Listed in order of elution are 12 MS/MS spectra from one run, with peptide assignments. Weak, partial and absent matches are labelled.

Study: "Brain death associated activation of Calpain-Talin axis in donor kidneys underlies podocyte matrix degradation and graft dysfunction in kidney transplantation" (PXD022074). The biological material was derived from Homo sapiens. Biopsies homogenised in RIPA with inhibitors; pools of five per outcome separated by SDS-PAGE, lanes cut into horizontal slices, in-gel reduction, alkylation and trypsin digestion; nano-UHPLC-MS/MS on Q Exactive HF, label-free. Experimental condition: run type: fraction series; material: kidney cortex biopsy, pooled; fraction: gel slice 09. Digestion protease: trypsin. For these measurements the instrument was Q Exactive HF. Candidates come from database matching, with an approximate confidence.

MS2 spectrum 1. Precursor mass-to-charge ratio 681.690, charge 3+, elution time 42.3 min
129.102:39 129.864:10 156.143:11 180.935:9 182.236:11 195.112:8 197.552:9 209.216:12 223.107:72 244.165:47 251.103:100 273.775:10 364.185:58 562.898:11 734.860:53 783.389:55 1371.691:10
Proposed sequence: SYLLPPPQTDDKINSEPK isolated at M+1
Match confidence: strong
Intensity explained: 84%; Protein's organism: Homo sapiens
Explained peaks: 251.10 b_2, 223.11 a_2, 364.19 b_3, 783.39 y_14^2, 734.86 y_13^2, 244.17 y_2, 129.10 y_1-H2O, 1371.69 y_12, 195.11 internal PP

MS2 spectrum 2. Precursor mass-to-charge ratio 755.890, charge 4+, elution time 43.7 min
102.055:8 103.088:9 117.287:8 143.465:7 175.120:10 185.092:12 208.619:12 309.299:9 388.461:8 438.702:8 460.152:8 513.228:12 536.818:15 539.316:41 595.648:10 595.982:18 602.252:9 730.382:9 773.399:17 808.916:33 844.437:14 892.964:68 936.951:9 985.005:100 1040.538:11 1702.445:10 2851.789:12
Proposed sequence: VPSALAPASQEPSPAASAEADGKLIQDSRR isolated at M+1
Match confidence: moderate
Competing matches: VPSALAPASQ(deam)EPSPAASAEADGKLIQDSRR [very weak]
Protein's organism: Homo sapiens
Explained peaks, assuming the first: 985.01 y_19^2, 892.96 y_17^2, 539.32 b_6, 808.92 y_15^2, 595.98 y_17^3 iso1, 773.40 y_14^2, 536.82 y_9^2, 844.44 y_16^2, 185.09 internal PS, 513.23 internal PASQE, 175.12 y_1, 595.65 y_17^3, 102.06 Imm-E

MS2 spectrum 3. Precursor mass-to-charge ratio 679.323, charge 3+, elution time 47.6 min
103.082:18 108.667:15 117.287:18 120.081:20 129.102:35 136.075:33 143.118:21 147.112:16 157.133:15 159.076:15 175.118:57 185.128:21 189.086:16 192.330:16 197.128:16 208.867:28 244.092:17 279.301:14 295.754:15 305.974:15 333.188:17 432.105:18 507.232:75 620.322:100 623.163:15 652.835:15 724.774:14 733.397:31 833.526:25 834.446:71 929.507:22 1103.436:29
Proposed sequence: ADGSWREGDEVTLIC(pam)SAR
Match confidence: weak
Explained peaks: 620.32 y_5, 507.23 y_4, 834.45 y_7, 175.12 y_1, 733.40 y_6, 1103.44 b_10, 333.19 y_3, 244.09 b_3, 159.08 a_2

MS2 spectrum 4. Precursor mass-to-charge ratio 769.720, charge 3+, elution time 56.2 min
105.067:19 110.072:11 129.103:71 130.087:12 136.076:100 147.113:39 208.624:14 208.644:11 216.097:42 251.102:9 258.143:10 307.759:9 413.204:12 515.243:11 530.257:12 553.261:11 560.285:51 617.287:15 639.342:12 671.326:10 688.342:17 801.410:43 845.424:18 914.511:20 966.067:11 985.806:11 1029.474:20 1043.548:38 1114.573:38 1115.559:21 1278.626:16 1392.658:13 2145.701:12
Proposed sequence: SQKADSPSIDYAELLQHFEK isolated at M+1
Match confidence: very strong
Intensity explained: 81%; Protein's organism: Homo sapiens
Explained peaks: 136.08 Imm-Y, 129.10 y_1-H2O, 560.29 y_4, 801.41 y_6, 216.10 b_2, 147.11 y_1, 1043.55 y_8, 1114.57 y_9, 914.51 y_7, 1029.47 b_10, 845.42 y_14^2, 688.34 y_5, 617.29 b_6, 1392.66 y_11, 639.34 y_10^2, 530.26 b_5, 130.09 y_1-NH3, 413.20 internal PSID, 515.24 b_10^2, 110.07 Imm-H, 671.33 y_5-NH3, 258.14 y_2-H2O

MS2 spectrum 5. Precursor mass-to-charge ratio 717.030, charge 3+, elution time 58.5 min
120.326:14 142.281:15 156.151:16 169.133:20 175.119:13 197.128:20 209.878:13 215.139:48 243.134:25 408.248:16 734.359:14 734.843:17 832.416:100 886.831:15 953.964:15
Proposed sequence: ELIEPVLTC(cam)FN(deam)DADSRLR
Match confidence: very weak
Competing matches: ELIEPVLTC(cam)FNDADSRLR isolated at M+1 [very weak]
Explained peaks, assuming the first: 832.42 y_7, 215.14 a_2, 243.13 b_2, 169.13 internal PV-CO, 197.13 internal PV, 734.84 y_12^2, 953.96 y_16^2, 175.12 y_1

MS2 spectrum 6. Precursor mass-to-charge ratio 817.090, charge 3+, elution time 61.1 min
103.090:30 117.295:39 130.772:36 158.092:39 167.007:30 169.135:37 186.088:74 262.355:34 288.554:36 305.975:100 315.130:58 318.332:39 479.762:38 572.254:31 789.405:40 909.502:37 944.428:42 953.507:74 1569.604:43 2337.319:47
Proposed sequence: NAELDPVTTEEQVLDVKGYLSK isolated at M+1
Match confidence: weak
Explained peaks: 953.51 y_17^2, 186.09 b_2, 315.13 b_3, 158.09 a_2, 909.50 y_8

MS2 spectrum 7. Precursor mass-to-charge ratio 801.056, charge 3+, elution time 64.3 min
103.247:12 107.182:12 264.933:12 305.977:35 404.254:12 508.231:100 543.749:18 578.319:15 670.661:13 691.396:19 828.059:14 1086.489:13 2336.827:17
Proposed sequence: ESQPEM(ox)SPALHLMQNLDTKSK isolated at M+1
Match confidence: very weak
Competing matches: ESQPEMSPALHLM(ox)QNLDTKSK isolated at M+1 [very weak]; ESQPEM(ox)SPALHLMQN(deam)LDTKSK [very weak]
Explained peaks, assuming the first: 691.40 y_6, 578.32 y_5, 1086.49 b_10

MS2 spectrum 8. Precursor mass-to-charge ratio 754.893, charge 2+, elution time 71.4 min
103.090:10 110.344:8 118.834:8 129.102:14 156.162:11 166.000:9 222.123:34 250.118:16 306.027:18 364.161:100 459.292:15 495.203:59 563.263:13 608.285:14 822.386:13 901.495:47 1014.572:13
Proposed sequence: LH(ox)N(-nh3)MIVDLDNVVK
Match confidence: weak
Explained peaks: 364.16 b_3, 495.20 b_4, 901.50 y_8, 459.29 y_4, 608.29 b_5, 129.10 y_1-H2O, 1014.57 y_9, 822.39 b_7

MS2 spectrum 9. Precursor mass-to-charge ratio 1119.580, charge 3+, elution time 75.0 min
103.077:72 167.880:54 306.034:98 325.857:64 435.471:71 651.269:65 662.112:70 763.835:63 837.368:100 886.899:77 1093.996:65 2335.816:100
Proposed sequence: NFTGRN(deam)DANPETHAFVTSPEIVTALAIAGTLK
Match confidence: very weak
Competing matches: N(deam)FTGRNDANPETHAFVTSPEIVTALAIAGTLK [very weak]; NFTGRNDAN(deam)PETHAFVTSPEIVTALAIAGTLK [very weak]
Explained peaks, assuming the first: 837.37 b_15^2, 886.90 b_16^2, 1094.00 b_20^2, 651.27 b_12-NH3^2, 763.84 b_14^2

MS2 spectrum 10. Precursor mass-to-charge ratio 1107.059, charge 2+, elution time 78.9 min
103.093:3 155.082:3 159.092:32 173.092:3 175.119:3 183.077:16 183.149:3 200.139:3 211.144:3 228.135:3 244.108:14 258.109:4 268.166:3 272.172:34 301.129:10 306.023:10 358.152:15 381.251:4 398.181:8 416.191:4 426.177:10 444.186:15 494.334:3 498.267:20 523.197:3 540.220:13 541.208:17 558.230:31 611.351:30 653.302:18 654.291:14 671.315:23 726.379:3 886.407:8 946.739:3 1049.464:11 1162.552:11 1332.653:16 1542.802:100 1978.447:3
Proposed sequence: (ac)-SAGWNIPIGLLYC(cam)DLPEPR
Match confidence: moderate
Explained peaks: 1542.80 y_13, 272.17 y_2, 159.09 Imm-W, 558.23 b_5, 611.35 y_5, 671.32 b_6, 498.27 y_4, 653.30 b_6-H2O, 541.21 b_5-NH3, 183.08 b_2-H2O, 1332.65 y_11, 358.15 internal GWN, 444.19 b_4, 654.29 b_6-NH3, 244.11 internal GW, 540.22 b_5-H2O, 1049.46 y_8, 1162.55 y_9, 301.13 internal WN, 426.18 b_4-H2O, 886.41 y_7, 258.11 b_3, 416.19 a_4, 381.25 internal IPIG, 726.38 y_6, 175.12 y_1, 173.09 a_2, 228.14 internal NI, 268.17 internal PIG, 211.14 internal IP, 183.15 internal IP-CO, 200.14 internal NI-CO, 494.33 internal PIGLL

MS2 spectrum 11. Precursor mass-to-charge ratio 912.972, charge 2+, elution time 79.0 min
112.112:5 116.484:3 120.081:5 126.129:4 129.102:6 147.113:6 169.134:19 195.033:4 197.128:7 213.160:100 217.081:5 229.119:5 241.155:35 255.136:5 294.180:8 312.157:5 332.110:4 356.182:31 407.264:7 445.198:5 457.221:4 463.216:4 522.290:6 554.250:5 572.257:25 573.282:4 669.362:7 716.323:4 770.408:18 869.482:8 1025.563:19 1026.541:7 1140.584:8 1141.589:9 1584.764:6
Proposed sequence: (+26)-TLDTDLDGVVTFDLFK
Match confidence: strong
Intensity explained: 82%; Protein's organism: Homo sapiens
Explained peaks: 213.16 a_2, 241.16 b_2, 356.18 b_3, 572.26 b_5, 1025.56 y_9, 770.41 y_6, 1141.59 y_10 iso1, 294.18 y_2, 1140.58 y_10, 869.48 y_7, 407.26 y_3, 669.36 y_5, 147.11 y_1, 129.10 y_1-H2O, 1584.76 y_14, 522.29 y_4, 229.12 internal LD, 554.25 b_5-H2O, 217.08 internal DT, 120.08 Imm-F, 463.22 internal VTFD, 457.22 b_4, 332.11 internal DTD

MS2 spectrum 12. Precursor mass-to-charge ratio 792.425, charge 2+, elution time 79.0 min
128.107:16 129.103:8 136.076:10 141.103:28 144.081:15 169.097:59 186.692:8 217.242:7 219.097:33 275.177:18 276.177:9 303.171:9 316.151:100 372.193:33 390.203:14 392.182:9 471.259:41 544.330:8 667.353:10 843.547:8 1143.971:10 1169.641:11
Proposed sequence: (ac)-LFSVIFKYEVPAE
Match confidence: weak
Explained peaks: 316.15 y_3, 169.10 internal PA, 471.26 b_4-H2O, 219.10 y_2, 372.19 b_3-H2O, 141.10 internal PA-CO, 275.18 a_2, 128.11 a_1, 390.20 b_3, 136.08 Imm-Y, 303.17 b_2, 392.18 internal YEV